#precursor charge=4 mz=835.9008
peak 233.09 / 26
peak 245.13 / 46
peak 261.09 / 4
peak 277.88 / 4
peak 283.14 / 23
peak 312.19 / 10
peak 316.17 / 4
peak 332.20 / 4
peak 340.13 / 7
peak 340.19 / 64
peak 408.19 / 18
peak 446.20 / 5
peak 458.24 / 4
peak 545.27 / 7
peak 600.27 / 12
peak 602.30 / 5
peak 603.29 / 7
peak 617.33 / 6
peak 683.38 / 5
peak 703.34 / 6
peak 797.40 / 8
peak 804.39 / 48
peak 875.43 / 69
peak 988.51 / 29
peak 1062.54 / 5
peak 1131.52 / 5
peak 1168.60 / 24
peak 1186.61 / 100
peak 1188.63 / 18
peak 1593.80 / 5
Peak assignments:
* 602.30 = y4
* 703.34 = y5
* 804.39 = y6
* 875.43 = y7
* 988.51 = y8
* 545.27 = y9²⁺
* 1186.61 = y10
* 1593.80 = y13
* 797.40 = y13²⁺
* 261.09 = b2
* 600.27 = b5
* 1168.60 = y10-H2O
* 340.13 = b3-H2O
* 233.09 = a2
* 245.13 = internal-PF
* 283.14 = internal-PGQ
* 312.19 = internal-PTI
* 316.17 = internal-APF
* 340.19 = internal-PLE
* 408.19 = internal-PFY
* 458.24 = internal-PVFN
* 683.38 = internal-PLEPVF
Possible peptides:
1. EMPLEPVFNSPGQYSAPFYPTIATTYTYR - probable, 90%
Elemental formula: C156H222N34O46S
Mass error: -1.7 ppm
Backbone bonds with an ion: 10 of 28
Observed mass: 3339.574 Da
Order taken from the database: E1-M2, P3-E5, P6-A16, P17-Y19, Y26-R29

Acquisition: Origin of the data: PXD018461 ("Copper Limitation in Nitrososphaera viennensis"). The sample derives from Nitrososphaera viennensis EN76. Conditions of this sample: strain: EN76; material: cells; treatment: copper limitation (TETA chelator); time: 13 days; extract: TRIzol protein extract. The digestion used trypsin. What were the spectra measured on? Q Exactive Plus. Fragment peaks have been charge-reduced to 1+ wherever their charge could be determined.